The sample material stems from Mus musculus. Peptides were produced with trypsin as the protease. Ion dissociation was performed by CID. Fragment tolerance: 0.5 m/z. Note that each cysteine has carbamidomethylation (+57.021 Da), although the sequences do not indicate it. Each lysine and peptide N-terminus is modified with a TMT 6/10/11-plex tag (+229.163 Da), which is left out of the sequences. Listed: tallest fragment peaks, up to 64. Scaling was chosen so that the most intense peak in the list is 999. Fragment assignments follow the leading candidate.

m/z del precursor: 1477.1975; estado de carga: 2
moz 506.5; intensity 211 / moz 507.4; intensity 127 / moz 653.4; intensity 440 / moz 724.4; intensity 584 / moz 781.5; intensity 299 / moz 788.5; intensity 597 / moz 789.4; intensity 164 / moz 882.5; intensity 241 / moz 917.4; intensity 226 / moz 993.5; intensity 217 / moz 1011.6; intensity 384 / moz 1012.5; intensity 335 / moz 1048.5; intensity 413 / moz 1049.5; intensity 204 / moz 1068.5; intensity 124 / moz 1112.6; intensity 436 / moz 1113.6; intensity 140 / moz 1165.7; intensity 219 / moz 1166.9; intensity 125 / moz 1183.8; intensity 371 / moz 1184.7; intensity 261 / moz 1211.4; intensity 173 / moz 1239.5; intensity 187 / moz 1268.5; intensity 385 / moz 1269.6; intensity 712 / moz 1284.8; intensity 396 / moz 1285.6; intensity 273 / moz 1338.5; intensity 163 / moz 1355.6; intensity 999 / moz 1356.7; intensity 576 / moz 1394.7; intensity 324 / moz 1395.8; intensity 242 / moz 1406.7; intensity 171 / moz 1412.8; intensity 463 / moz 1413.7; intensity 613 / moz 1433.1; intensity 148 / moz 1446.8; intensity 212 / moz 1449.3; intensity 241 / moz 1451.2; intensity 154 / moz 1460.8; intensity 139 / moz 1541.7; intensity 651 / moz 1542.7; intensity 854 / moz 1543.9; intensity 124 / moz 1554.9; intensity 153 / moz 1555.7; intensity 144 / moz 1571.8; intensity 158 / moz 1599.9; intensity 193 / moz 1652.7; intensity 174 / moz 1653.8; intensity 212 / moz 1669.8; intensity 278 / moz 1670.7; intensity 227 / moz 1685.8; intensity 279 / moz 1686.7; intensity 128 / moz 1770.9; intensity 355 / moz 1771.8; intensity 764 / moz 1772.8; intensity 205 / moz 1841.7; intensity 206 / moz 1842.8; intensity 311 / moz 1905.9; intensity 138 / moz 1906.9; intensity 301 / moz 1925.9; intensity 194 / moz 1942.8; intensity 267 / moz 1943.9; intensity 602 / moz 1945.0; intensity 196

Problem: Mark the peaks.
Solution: y8 = 788.5, y9 +E = 917.4, y10 +M = 1048.5, y12 +GY = 1268.5, y13 +S = 1355.6, y14 +W = 1541.7, y15 +Q = 1669.8, y16 +T = 1770.9, y17 +A = 1841.7, y18 +T = 1942.8, b2 +IY = 506.5, b3 +F = 653.4, b4 +A = 724.4, b5 +G = 781.5, b6 +T = 882.5, b7 +E = 1011.6, b8 +T = 1112.6, b9 +A = 1183.8, b10 +T = 1284.8, b11 +Q = 1412.8, b13 +WS = 1685.8, b15 +GY = 1905.9, y13-NH3 = 1338.5, y15-NH3 = 1652.7, y18-NH3 = 1925.9, b7-H2O = 993.5, b9-H2O = 1165.7, b11-H2O = 1394.7, y8 iso1 = 789.4, y10 iso1 = 1049.5, b8 iso1 = 1113.6, b9 iso1 = 1184.7, b10 iso1 = 1285.6, y13 iso1 = 1356.7, y15-NH3 iso1 = 1653.8, y15 iso1 = 1670.7, b13 iso1 = 1686.7

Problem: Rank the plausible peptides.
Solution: IYFAGTETATQWSGYMEGAVEAGER (99%)

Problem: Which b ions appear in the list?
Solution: b2, b3, b4, b5, b6, b7, b8, b9, b10, b11, b13 and b15.

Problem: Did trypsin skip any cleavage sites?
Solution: Missed cleavages: none.